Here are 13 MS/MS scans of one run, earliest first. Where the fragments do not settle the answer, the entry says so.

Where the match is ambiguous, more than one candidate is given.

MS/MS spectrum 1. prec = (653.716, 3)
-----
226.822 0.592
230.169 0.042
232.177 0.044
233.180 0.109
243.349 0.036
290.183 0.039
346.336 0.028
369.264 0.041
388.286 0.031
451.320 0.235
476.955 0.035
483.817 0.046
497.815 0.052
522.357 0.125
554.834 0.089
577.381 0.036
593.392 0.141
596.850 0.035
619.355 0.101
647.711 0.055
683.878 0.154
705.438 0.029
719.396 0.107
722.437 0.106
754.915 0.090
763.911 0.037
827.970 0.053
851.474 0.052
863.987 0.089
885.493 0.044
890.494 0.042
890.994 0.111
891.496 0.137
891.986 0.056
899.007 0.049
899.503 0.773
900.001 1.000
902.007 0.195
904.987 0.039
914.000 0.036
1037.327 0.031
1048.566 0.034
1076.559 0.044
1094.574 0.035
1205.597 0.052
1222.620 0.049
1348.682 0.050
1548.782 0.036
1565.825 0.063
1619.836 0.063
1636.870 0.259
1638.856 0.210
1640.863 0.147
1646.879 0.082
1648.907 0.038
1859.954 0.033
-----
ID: [TMTpro]-K[TMTpro]QQ[Deamidated]NEEAAK[TMTpro] [probable] or [TMTpro]-K[TMTpro]Q[Deamidated]QNEEAAK[TMTpro] [unlikely] or [TMTpro]-K[TMTpro]QQN[Deamidated]EEAAK[TMTpro] [unlikely]
Elemental formula: C66[13C]21H146N16[15N]6O27
Backbone bonds with an ion: 8 of 8
Observed mass: 1958.126 Da
Stretches of unproven order: none
Assignments for the leading candidate: 369.264 (b1^2) | 451.320 (y1) | 497.815 (b3^2) | 522.357 (y2) | 554.834 (b4^2) | 593.392 (y3) | 619.355 (b5^2) | 647.711 (parent-H2O^3) | 683.878 (b6^2) | 719.396 (b7^2) | 722.437 (y4) | 754.915 (b8^2) | 851.474 (y5) | 1076.559 (y7-H2O) | 1094.574 (y7) | 1205.597 (y8-NH3) | 1222.620 (y8)

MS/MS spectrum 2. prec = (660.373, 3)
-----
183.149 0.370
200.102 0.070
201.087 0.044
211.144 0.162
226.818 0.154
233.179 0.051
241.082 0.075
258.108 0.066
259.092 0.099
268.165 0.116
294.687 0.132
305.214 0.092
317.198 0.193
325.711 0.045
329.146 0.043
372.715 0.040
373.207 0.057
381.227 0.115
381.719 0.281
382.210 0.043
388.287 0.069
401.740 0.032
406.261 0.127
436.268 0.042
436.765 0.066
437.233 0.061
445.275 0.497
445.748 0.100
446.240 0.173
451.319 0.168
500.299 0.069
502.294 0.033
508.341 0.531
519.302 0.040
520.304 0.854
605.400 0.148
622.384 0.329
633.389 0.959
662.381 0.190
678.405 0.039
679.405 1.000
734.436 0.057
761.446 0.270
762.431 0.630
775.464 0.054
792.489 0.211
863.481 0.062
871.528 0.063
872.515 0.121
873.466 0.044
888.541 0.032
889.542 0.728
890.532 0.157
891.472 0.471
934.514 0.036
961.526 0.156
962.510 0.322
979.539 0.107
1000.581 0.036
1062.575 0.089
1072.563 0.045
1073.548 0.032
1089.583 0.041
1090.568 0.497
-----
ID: [TMTpro]-TNLQ[Deamidated]EAQPLGNGK[TMTpro] [confident]
Elemental formula: C73[13C]14H145N19[15N]4O28
Backbone bonds with an ion: 12 of 12
Observed mass: 1978.097 Da
Stretches of unproven order: none
Assignments: 183.149 (internal PL-CO) | 200.102 (internal AQ) | 201.087 (internal EA) | 211.144 (internal PL) | 241.082 (internal Q[Deamidated]E-H2O) | 259.092 (internal Q[Deamidated]E) | 268.165 (internal PLG) | 305.214 (whole tag) | 329.146 (internal EAQ) | 382.210 (internal PLGN) | 406.261 (b1) | 436.765 (y6-NH3^2) | 445.275 (y6^2) | 451.319 (y1) | 502.294 (b2-H2O) | 508.341 (y2) | 520.304 (b2) | 605.400 (a3) | 622.384 (y3) | 633.389 (b3) | 662.381 (y4-NH3) | 679.405 (y4) | 734.436 (a4) | 762.431 (b4) | 775.464 (y5-NH3) | 792.489 (y5) | 863.481 (a5) | 872.515 (y6-NH3) | 873.466 (b5-H2O) | 889.542 (y6) | 891.472 (b5) | 934.514 (a6) | 962.510 (b6) | 1000.581 (y7-NH3) | 1062.575 (a7) | 1072.563 (b7-H2O) | 1073.548 (b7-NH3) | 1090.568 (b7)

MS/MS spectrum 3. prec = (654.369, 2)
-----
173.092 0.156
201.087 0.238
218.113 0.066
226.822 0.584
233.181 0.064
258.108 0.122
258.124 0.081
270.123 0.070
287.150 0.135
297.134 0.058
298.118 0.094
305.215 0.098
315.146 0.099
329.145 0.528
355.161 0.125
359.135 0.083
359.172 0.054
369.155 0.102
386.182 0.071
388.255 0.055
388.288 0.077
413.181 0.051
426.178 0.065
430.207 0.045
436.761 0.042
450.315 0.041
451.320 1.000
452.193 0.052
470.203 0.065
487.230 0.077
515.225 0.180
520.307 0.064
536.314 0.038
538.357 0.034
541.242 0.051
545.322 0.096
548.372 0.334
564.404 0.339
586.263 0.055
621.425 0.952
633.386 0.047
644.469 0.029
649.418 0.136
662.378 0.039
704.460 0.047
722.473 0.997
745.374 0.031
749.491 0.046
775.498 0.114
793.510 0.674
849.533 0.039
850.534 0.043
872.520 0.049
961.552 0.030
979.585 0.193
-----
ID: AEQWATGLK[TMTpro] [confident]
Elemental formula: C53[13C]7H95N13[15N]2O17
Backbone bonds with an ion: 7 of 8
Observed mass: 1306.723 Da
Stretches of unproven order: A1-E2
Assignments: 173.092 (a2) | 201.087 (b2) | 258.108 (internal EQ) | 258.124 (internal WA) | 287.150 (internal QW-CO) | 305.215 (whole tag) | 315.146 (internal QW) | 329.145 (b3) | 359.172 (internal WAT) | 386.182 (internal QWA) | 388.255 (y5-H2O^2) | 451.320 (y1) | 487.230 (a4) | 515.225 (b4) | 545.322 (y7-H2O^2) | 564.404 (y2) | 586.263 (b5) | 621.425 (y3) | 704.460 (y4-H2O) | 722.473 (y4) | 775.498 (y5-H2O) | 793.510 (y5) | 979.585 (y6)

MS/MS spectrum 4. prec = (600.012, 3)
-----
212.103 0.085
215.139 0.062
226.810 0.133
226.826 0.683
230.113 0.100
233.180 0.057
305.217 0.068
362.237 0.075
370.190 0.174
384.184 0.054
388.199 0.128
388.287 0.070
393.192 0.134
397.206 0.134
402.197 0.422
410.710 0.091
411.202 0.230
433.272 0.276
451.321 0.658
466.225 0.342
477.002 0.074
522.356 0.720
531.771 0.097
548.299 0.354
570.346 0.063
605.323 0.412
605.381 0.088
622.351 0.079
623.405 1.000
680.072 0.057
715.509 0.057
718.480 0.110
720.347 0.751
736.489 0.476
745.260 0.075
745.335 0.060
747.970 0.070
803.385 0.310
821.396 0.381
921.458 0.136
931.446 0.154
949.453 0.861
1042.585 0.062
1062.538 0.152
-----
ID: [TMTpro]-GADGN[Deamidated]TQILTAK[TMTpro] [confident]
Elemental formula: C65[13C]14H134N16[15N]4O26
Backbone bonds with an ion: 11 of 11
Observed mass: 1797.014 Da
Stretches of unproven order: none
Assignments: 212.103 (internal TQ-H2O) | 215.139 (internal LT) | 230.113 (internal TQ) | 305.217 (whole tag) | 362.237 (b1) | 433.272 (b2) | 451.321 (y1) | 522.356 (y2) | 548.299 (b3) | 605.323 (b4) | 623.405 (y3) | 718.480 (y4-H2O) | 720.347 (b5) | 736.489 (y4) | 803.385 (b6-H2O) | 821.396 (b6) | 921.458 (a7) | 931.446 (b7-H2O) | 949.453 (b7) | 1062.538 (b8)

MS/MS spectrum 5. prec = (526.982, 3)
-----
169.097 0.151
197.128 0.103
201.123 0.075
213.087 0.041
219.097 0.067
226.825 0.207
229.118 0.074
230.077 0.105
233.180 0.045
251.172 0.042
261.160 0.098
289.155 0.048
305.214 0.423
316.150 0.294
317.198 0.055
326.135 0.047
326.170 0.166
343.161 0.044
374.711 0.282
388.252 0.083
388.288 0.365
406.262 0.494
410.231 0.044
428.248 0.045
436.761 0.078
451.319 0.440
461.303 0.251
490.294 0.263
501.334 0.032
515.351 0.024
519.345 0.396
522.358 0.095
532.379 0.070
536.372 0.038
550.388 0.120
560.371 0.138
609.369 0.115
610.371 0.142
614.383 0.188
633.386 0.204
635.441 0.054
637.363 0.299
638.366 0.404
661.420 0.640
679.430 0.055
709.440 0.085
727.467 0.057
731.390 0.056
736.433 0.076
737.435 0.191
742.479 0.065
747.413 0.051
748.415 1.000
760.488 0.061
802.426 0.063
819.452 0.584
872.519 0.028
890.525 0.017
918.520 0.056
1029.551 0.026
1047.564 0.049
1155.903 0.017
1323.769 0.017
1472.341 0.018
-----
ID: [TMTpro]-TLNDAVE[Dehydrated]VK[TMTpro] [probable]
Elemental formula: C58[13C]14H121N13[15N]4O21
Backbone bonds with an ion: 8 of 8
Observed mass: 1577.924 Da
Stretches of unproven order: none
Assignments: 230.077 (internal ND) | 305.214 (whole tag) | 343.161 (internal LND) | 406.262 (b1) | 451.319 (y1) | 501.334 (b2-H2O) | 519.345 (b2) | 532.379 (y2-H2O) | 550.388 (y2) | 633.386 (b3) | 661.420 (y3) | 731.390 (b4-NH3) | 742.479 (y4-H2O) | 748.415 (b4) | 760.488 (y4) | 802.426 (b5-NH3) | 819.452 (b5) | 890.525 (a6) | 918.520 (b6) | 1029.551 (b7)

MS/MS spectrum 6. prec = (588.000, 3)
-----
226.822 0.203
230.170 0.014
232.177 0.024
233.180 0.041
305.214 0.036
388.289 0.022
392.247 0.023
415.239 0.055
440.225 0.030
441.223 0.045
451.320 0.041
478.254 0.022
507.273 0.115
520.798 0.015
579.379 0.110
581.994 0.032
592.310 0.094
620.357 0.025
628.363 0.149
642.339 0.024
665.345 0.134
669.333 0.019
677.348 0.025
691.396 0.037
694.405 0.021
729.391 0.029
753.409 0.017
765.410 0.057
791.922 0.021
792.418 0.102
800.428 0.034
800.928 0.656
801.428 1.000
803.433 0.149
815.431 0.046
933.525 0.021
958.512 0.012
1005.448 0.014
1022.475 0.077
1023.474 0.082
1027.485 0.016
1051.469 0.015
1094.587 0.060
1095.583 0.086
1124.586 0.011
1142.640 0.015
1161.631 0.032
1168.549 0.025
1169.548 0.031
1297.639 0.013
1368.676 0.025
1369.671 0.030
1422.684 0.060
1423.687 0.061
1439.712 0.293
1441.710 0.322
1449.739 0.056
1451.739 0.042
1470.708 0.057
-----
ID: [TMTpro]-SDLALELDGAK[TMTpro] with a sodium ion in place of a proton (+21.982 Da); the site is not settled [possible]
Observed mass: 1760.978 Da
Assignments: 305.214 (whole tag) | 392.247 (b1) | 415.239 (y5^2) | 451.320 (y1) | 507.273 (b2) | 579.379 (y3) | 581.994 (parent-H2O^3) | 620.357 (b3) | 628.363 (y9^2) | 691.396 (b4) | 933.525 (b6) | 958.512 (y6) | 1142.640 (y8)

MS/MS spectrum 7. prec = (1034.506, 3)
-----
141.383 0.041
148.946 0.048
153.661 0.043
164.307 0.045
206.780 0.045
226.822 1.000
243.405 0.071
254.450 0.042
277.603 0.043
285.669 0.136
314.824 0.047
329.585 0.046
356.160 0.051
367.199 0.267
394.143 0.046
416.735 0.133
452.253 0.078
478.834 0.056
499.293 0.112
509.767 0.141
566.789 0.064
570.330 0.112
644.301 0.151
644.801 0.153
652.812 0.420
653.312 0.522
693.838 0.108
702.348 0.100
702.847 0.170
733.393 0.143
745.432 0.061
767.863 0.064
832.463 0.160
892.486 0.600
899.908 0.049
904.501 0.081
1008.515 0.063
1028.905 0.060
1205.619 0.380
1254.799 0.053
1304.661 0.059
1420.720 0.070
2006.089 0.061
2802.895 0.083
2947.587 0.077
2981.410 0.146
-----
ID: [TMTpro]-GHAYVADNGDVMFDVPTDPTYGVLSR selected as M+1 [confident]
Elemental formula: C131[13C]7H207N33[15N]2O44S
Backbone bonds with an ion: 12 of 25
Observed mass: 3100.496 Da (M+1 peak)
Stretches of unproven order: G1-H2, G9-D10, F13-V15, P16-D18, P19-R26
Assignments: 285.669 (b3^2) | 367.199 (b4^2) | 394.143 (internal MFD) | 416.735 (b5^2) | 452.253 (b6^2) | 499.293 (b2) | 509.767 (b7^2) | 566.789 (b8^2) | 570.330 (b3) | 644.301 (b10-NH3^2) | 644.801 (b10-NH3^2 13C) | 652.812 (b10^2) | 653.312 (b10^2 13C) | 693.838 (b11-NH3^2) | 702.348 (b11^2) | 702.847 (b11^2 13C) | 733.393 (b4) | 767.863 (b12^2) | 832.463 (b5) | 892.486 (y8) | 1205.619 (y11)

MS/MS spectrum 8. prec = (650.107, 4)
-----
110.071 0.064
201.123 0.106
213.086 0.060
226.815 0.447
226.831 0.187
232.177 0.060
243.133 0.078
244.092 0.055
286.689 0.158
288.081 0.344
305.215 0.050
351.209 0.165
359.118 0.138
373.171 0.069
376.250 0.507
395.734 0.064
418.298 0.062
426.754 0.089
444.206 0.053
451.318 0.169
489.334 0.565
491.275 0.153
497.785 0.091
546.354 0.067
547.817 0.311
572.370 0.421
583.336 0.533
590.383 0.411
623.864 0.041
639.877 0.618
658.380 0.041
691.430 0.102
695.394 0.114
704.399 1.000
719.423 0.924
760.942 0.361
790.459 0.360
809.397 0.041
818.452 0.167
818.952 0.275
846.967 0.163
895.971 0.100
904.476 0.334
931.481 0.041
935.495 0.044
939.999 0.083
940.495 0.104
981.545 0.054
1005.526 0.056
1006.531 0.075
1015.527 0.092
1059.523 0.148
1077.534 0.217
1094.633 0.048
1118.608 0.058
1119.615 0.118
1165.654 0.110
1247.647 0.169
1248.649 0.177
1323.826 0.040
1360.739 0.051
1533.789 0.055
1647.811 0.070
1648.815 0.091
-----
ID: [TMTpro]-ALTEAN[Deamidated]GDIELAIENMRK[TMTpro] [confident]
Elemental formula: C99[13C]14H191N25[15N]4O37S
Backbone bonds with an ion: 15 of 17
Observed mass: 2596.399 Da
Stretches of unproven order: N15-R17
Assignments: 243.133 (internal IE) | 244.092 (internal EN) | 288.081 (internal N[Deamidated]GD) | 305.215 (whole tag) | 359.118 (internal AN[Deamidated]GD) | 376.250 (b1) | 426.754 (y4^2) | 451.318 (y1) | 489.334 (b2) | 491.275 (y5^2) | 547.817 (y6^2) | 572.370 (b3-H2O) | 583.336 (y7^2) | 590.383 (b3) | 639.877 (y8^2) | 691.430 (a4) | 695.394 (y9-H2O^2) | 704.399 (y9^2) | 719.423 (b4) | 760.942 (y10^2) | 790.459 (b5) | 818.452 (y11^2) | 818.952 (y11^2 13C) | 846.967 (y12^2) | 895.971 (y13-NH3^2) | 904.476 (y13^2) | 931.481 (y14-NH3^2) | 939.999 (y14^2) | 940.495 (y14^2 13C) | 981.545 (y5) | 1059.523 (b8-H2O) | 1077.534 (b8) | 1094.633 (y6) | 1165.654 (y7)

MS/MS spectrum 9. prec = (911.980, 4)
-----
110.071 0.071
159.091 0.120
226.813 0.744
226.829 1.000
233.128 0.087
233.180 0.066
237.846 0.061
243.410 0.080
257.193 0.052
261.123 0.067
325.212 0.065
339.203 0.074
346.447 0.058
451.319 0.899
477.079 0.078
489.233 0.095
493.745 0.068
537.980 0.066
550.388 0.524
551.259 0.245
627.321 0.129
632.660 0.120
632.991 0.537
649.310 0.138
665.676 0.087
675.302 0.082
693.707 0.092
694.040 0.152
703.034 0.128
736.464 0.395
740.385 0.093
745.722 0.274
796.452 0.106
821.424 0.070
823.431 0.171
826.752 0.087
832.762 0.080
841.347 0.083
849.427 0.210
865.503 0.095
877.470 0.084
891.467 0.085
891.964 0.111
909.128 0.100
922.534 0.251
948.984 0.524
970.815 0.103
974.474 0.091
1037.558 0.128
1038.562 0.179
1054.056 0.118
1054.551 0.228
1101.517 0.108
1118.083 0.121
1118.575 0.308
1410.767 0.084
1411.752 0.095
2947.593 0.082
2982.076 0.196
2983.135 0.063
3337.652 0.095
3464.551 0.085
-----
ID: [TMTpro]-N[Deamidated]NDTVHDFTK[TMTpro]DPIQPYIDGEWVK[TMTpro] [possible] or [TMTpro]-NN[Deamidated]DTVHDFTK[TMTpro]DPIQPYIDGEWVK[TMTpro] [possible]
Observed mass: 3643.891 Da
Assignments for the leading candidate: 110.071 (immonium H) | 159.091 (immonium W) | 233.128 (internal PY-CO) | 261.123 (internal PY) | 339.203 (internal PIQ) | 451.319 (y1) | 489.233 (internal PYID) | 493.745 (b6^2) | 550.388 (y2) | 551.259 (b7^2) | 632.991 (b11^3) | 649.310 (b3) | 675.302 (internal PYIDGE) | 703.034 (b13^3) | 736.464 (y3) | 745.722 (b14^3) | 796.452 (internal DFTK[TMTpro]) | 849.427 (b5) | 865.503 (y4) | 891.467 (b10^2) | 891.964 (b10^2 13C) | 922.534 (y5) | 948.984 (b11^2) | 1037.558 (y6) | 1054.056 (b13^2) | 1054.551 (b13^2 13C) | 1101.517 (b7) | 1118.083 (b14^2) | 1118.575 (b14^2 13C) | 1410.767 (y9)

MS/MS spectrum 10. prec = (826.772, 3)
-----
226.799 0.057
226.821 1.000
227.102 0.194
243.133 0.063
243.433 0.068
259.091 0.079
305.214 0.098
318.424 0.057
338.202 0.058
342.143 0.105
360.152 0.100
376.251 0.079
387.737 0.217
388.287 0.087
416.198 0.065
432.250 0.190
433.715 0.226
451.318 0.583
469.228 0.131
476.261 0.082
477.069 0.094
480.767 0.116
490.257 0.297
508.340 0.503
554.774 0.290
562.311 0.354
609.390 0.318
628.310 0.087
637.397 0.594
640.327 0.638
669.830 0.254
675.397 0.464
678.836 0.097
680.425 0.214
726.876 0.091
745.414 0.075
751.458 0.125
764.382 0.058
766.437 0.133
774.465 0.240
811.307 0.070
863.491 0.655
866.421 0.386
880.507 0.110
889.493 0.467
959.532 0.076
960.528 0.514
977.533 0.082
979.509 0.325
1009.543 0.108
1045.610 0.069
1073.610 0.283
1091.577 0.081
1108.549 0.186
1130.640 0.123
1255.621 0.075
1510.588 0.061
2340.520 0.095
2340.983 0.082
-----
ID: [TMTpro]-AADLVDALGQENNPEWK[TMTpro] [probable]
Elemental formula: C97[13C]14H174N24[15N]4O35
Backbone bonds with an ion: 14 of 16
Observed mass: 2477.294 Da
Stretches of unproven order: A2-D3, Q10-E11
Assignments: 227.102 (internal PE) | 305.214 (whole tag) | 376.251 (b1) | 432.250 (y4^2) | 451.318 (y1) | 562.311 (b3) | 637.397 (y2) | 675.397 (b4) | 766.437 (y3) | 774.465 (b5) | 863.491 (y4) | 889.493 (b6) | 960.528 (b7) | 977.533 (y5) | 1045.610 (a8) | 1073.610 (b8) | 1091.577 (y6) | 1130.640 (b9)

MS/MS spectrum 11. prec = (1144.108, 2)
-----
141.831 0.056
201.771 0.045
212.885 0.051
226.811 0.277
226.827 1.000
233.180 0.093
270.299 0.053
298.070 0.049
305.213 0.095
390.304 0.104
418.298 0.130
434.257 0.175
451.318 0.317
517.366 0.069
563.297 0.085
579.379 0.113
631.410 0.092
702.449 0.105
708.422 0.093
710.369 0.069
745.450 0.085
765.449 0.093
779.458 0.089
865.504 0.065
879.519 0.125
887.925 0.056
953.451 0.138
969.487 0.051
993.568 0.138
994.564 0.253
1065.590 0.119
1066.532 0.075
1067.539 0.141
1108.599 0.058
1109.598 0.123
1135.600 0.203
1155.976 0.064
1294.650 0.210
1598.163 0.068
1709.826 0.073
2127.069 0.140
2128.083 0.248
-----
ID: [TMTpro]-EEFGGELIDGGPW[Dioxidation]LK[TMTpro] [probable]
Elemental formula: C92[13C]14H161N19[15N]4O32
Backbone bonds with an ion: 9 of 14
Observed mass: 2286.201 Da
Stretches of unproven order: G4-E6, P12-L14
Assignments: 305.213 (whole tag) | 434.257 (b1) | 451.318 (y1) | 563.297 (b2) | 710.369 (b3) | 765.449 (y3-NH3) | 879.519 (y4) | 953.451 (b6) | 993.568 (y6) | 1066.532 (b7) | 1108.599 (y7) | 1135.600 (parent-NH3^2) | 1294.650 (b9)

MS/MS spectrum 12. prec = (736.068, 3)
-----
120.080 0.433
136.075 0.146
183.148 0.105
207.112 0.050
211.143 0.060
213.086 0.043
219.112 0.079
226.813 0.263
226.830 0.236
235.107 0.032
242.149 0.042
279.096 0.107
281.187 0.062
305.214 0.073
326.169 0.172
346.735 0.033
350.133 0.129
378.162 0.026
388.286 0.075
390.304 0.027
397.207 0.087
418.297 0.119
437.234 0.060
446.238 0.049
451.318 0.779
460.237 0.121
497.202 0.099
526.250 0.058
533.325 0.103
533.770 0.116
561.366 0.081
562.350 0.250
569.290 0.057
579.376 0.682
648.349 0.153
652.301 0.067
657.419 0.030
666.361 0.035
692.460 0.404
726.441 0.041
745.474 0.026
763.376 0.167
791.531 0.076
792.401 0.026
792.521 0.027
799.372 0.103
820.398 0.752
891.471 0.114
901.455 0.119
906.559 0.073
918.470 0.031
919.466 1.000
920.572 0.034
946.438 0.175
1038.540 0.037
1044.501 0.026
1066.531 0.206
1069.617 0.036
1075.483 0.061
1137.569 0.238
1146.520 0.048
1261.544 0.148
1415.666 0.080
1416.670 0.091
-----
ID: [TMTpro]-IDDN[Deamidated]GVFAYDVLQK[TMTpro] [confident]
Elemental formula: C88[13C]14H158N18[15N]4O31
Backbone bonds with an ion: 13 of 13
Observed mass: 2205.182 Da
Stretches of unproven order: none
Assignments: 120.080 (immonium F) | 136.075 (immonium Y) | 207.112 (internal AY-CO) | 219.112 (internal FA) | 235.107 (internal AY) | 242.149 (internal LQ) | 279.096 (internal YD) | 305.214 (whole tag) | 346.735 (y3^2) | 350.133 (internal AYD) | 378.162 (internal YDV) | 390.304 (a1) | 418.297 (b1) | 451.318 (y1) | 497.202 (internal FAYD) | 533.325 (b2) | 561.366 (y2-H2O) | 562.350 (y2-NH3) | 579.376 (y2) | 648.349 (b3) | 692.460 (y3) | 763.376 (b4) | 791.531 (y4) | 792.401 (a5) | 820.398 (b5) | 891.471 (a6) | 901.455 (b6-H2O) | 906.559 (y5) | 919.466 (b6) | 1038.540 (a7) | 1066.531 (b7) | 1069.617 (y6) | 1137.569 (b8) | 1415.666 (b10) | 1416.670 (b10 13C)

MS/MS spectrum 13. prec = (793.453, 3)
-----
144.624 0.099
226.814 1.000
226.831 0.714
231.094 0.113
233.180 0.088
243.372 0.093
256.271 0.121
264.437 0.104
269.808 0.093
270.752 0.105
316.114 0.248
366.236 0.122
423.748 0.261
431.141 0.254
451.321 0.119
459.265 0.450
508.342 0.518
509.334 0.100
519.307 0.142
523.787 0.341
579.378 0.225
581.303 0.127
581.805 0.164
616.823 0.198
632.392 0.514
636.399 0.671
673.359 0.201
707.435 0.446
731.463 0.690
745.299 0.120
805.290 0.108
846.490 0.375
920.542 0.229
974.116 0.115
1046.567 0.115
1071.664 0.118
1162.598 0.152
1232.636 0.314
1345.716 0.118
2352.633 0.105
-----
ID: [TMTpro]-DVIVN[Deamidated]AEDAIIGGVAGAGK[TMTpro] [confident]
Elemental formula: C92[13C]14H178N22[15N]4O34
Backbone bonds with an ion: 13 of 18
Observed mass: 2377.337 Da
Stretches of unproven order: D1-V2, A6-E7, D8-A9, G12-V14
Assignments: 316.114 (internal N[Deamidated]AE) | 423.748 (y7-NH3^2) | 431.141 (internal N[Deamidated]AED) | 451.321 (y1) | 508.342 (y2) | 519.307 (b2) | 579.378 (y3) | 632.392 (b3) | 636.399 (y4) | 707.435 (y5) | 731.463 (b4) | 846.490 (b5) | 920.542 (y8) | 1046.567 (b7) | 1232.636 (b9) | 1345.716 (b10)

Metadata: The peptides result from digestion with trypsin. The instrument was Orbitrap Fusion Lumos.